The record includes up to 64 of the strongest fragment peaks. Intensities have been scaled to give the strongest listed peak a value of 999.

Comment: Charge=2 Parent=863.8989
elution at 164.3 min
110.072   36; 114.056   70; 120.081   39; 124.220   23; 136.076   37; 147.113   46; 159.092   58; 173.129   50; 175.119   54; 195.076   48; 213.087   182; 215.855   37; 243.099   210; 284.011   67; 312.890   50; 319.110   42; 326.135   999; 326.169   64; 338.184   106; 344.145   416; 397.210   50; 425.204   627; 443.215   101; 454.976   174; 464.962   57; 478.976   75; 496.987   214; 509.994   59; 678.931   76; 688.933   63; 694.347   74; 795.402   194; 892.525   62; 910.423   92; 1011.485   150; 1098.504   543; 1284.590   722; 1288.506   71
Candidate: [Acetyl]-AETVWSTDTGEAVYR, 99%
Mods: acetylation on the N-terminus
Calculated mass: 1725.7846 Da
Cleavages seen: 11 of 14
Protein: Tectonic-like complex member MKS1 (MKS1, Q9NXB0)
Protein positions: 2-16
Protein's organism: Homo sapiens
Annotated peaks: 175.119: y1 | 338.184: y2 | 694.347: y6 | 795.402: y7 | 910.423: y8 | 1011.485: y9 | 1098.504: y10 | 1284.590: y11 | 114.056: b1 | 243.099: b2 | 344.145: b3 | 443.215: b4 | 326.135: b3-18 | 425.204: b4-18 | 136.076: immonium Y | 159.092: immonium W

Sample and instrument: In terms of species, the sample is from Homo sapiens. Proteolysis was carried out with trypsin. Fragmentation technique: HCD.